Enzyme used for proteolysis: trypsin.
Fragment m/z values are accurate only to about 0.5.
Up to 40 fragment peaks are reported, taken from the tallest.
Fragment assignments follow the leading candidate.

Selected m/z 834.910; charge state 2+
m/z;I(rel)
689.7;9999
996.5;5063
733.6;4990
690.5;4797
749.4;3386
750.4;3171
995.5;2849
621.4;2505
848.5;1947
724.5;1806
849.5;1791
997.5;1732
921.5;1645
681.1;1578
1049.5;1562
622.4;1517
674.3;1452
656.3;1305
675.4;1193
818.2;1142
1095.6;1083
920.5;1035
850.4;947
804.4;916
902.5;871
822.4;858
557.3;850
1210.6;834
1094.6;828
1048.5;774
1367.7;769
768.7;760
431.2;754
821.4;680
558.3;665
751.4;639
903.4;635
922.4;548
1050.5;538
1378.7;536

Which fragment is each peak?
431.2  y3
621.4  y4
749.4  y5
848.5  y6
995.5  y7
1094.6  y8
689.7  y11^2+
674.3  b7
821.4  b8
920.5  b9
1048.5  b10
557.3  b6-H2O
656.3  b7-H2O
902.5  b9-H2O
1210.6  a11
903.4  b9-H2O iso1

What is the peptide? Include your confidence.
GFSPADVFVQW[Trp->Kynurenin]QQR (prob. 90%)

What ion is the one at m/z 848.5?
It is y6 at m/z 848.5: the last 6 residues (VQWQQR), charge 1+.

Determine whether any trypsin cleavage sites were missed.
No missed cleavages.

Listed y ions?
y3, y4, y5, y6, y7, y8 and y11.

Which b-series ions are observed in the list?
b7, b8, b9 and b10.